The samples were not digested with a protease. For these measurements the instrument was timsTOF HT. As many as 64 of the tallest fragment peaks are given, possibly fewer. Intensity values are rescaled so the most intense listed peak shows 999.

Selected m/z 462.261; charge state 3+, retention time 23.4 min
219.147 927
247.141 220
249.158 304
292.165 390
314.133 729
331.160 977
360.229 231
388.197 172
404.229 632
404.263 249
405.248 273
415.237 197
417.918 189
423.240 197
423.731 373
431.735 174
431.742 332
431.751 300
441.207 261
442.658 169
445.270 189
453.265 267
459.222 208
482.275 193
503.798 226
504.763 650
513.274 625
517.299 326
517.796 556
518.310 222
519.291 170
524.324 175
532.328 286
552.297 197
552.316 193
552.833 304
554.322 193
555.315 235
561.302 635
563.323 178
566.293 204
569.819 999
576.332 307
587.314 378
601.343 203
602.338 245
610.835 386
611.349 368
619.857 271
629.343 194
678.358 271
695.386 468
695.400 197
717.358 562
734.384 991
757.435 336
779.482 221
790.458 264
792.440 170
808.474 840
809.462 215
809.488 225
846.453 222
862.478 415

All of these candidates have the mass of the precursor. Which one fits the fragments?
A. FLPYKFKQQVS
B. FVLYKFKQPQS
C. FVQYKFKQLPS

The answer is B, FVLYKFKQPQS.

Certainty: 99%
Ions assigned: y3 (331.160) | y4 (459.222) | y5 (587.314) | y6 (734.384) | y7 (862.478) | y7 2+ (431.742) | y8 2+ (513.274) | y9 2+ (569.819) | b2 (247.141) | b3 (360.229) | b9 2+ (576.332) | y3-NH3 (314.133) | y4-H2O (441.207) | y6-NH3 (717.358) | y8-NH3 2+ (504.763) | y9-NH3 2+ (561.302) | y10-NH3 2+ (610.835) | b8-NH3 2+ (519.291) | a2 (219.147) | int(YK) (292.165) | int(FKQ) (404.229) | int(KFK) (404.263) | int(LYK) (405.248) | int(KQPQ) (482.275) | int(KFKQ) (532.328) | int(LYKF) (552.316)